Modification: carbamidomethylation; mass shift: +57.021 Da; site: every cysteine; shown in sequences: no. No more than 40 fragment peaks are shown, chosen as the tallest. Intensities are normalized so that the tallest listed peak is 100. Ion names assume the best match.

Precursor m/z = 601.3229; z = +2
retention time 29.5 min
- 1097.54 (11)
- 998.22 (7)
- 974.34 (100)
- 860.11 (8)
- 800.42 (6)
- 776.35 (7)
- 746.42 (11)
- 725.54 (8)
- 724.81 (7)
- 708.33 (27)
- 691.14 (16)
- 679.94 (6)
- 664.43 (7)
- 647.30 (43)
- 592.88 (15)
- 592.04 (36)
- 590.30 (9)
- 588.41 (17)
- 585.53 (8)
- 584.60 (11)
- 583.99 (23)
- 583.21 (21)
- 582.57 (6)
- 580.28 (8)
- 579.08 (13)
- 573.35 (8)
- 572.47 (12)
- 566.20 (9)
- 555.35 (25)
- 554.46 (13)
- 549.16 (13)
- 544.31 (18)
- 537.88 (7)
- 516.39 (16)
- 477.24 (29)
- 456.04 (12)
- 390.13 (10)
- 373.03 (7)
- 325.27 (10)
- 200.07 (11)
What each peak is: a2+ 200.07, y3-NH3+ 373.03, y3+ 390.13, b4+ 456.04, y4+ 477.24, y10++ 544.31, b5+ 555.35, y5+ 590.30, prec-H2O++ 592.04, y6+ 647.30, b7-NH3+ 708.33, y7+ 746.42, y9+ 974.34
Top hit: NINNVGISWGK
Confidence: near certain
Mods: none
Molecular formula: C53H84N16O16
Cleavages seen: 7 of 10
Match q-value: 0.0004
Protein match: DNA-binding transcriptional regulator LsrR (DeoR family) (C8U37_11149, A0A2T5IJE7)
Location: 108-118
Precursor neutral mass: 1200.631 Da
Order not fixed by the main ion series: W9-K11

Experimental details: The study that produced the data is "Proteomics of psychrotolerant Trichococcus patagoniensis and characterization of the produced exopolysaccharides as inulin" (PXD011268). The sample under study is from Trichococcus patagoniensis. Proteolysis was carried out with trypsin. The peptide ions were fragmented by CID; the mass spectrometer was LTQ Orbitrap. Fragment m/z values are accurate only to about 0.5.